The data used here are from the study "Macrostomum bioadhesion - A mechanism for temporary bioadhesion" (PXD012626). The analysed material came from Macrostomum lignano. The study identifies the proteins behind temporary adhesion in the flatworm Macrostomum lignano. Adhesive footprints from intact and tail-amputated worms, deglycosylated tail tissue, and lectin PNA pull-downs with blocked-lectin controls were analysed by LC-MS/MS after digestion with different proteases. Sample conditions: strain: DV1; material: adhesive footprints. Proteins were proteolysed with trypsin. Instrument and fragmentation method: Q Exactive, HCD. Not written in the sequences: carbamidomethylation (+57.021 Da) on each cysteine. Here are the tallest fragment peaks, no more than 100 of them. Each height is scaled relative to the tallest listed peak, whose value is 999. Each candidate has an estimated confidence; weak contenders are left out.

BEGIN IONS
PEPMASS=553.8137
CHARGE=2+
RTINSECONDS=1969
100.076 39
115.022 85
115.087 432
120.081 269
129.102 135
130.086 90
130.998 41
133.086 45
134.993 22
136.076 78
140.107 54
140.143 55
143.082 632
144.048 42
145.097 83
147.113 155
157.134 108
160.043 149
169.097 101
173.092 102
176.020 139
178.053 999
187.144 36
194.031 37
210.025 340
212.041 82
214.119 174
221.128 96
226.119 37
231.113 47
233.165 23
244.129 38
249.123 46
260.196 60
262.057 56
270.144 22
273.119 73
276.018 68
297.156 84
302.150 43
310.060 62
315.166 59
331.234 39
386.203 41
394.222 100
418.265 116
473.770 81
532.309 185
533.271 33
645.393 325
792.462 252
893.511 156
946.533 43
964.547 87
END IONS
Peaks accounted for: 147.11 [y1], 260.20 [y2], 331.23 [y3], 418.27 [y4], 532.31 [y5], 645.39 [y6], 792.46 [y7], 893.51 [y8], 964.55 [y9], 143.08 [b2], 214.12 [b3], 315.17 [b4], 129.10 [y1-H2O], 130.09 [y1-NH3], 946.53 [y9-H2O], 473.77 [y9-H2O++], 297.16 [b4-H2O], 115.09 [a2], 145.10 [internal AT-CO], 173.09 [internal AT], 221.13 [internal TF-CO], 226.12 [internal AAT-H2O], 231.11 [internal TF-H2O], 244.13 [internal AAT], 249.12 [internal TF], 273.12 [internal NSA], 386.20 [internal LNSA], 120.08 [Imm-F]
Plausible peptides:
1. AAATFLNSAIK [very strong, 99%]
Formula: C50H83N13O15 | Theoretical neutral mass: 1105.6132 Da | Mass error: -0.3 ppm | Matched intensity: 58% | Bond coverage: 9 of 10 | Neutral mass: 1105.613 Da | Order not shown by the fragments: none